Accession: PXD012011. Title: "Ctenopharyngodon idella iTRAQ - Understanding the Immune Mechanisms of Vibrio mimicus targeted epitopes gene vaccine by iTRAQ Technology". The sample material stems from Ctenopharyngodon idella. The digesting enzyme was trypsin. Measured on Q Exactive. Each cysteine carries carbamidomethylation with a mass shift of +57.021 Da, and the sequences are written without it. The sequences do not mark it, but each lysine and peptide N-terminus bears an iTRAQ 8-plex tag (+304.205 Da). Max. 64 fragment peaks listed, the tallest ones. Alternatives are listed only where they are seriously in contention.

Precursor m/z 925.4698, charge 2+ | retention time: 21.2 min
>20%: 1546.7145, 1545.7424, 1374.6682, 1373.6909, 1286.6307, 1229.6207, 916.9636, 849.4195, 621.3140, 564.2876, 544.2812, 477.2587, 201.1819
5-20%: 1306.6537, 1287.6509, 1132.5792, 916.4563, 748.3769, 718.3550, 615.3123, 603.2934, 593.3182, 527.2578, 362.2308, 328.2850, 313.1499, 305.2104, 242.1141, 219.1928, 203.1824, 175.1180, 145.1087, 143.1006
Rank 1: GDSGPP[+15.9949]GLTGFP[+15.9949]GAAGR
Reliability: 0.70
Close rivals: another sequence or form - 0.30
Precursor neutral mass: 1848.925 Da
Fragment ions: b(2) at 477.26; y(15) at 1373.69; b(4) at 621.31; y(6) at 544.28; y(13) at 1229.62; b(3) at 564.29; y(14) at 1286.63; y(9) at 849.42; p-NH3^2 at 916.96; b(11) at 1306.65; b(1) at 362.23; y(13)^2 at 615.31; y(6)-NH3 at 527.26; y(12) at 1132.58; b(4)-H2O at 603.29; y(1) at 175.12; a(4) at 593.32; b(5) at 718.36; internal-SGP at 242.11; intact tag at 305.21; p-H2O^2 at 916.46; internal-P[+15.9949]GAA at 313.15; y(8) at 748.38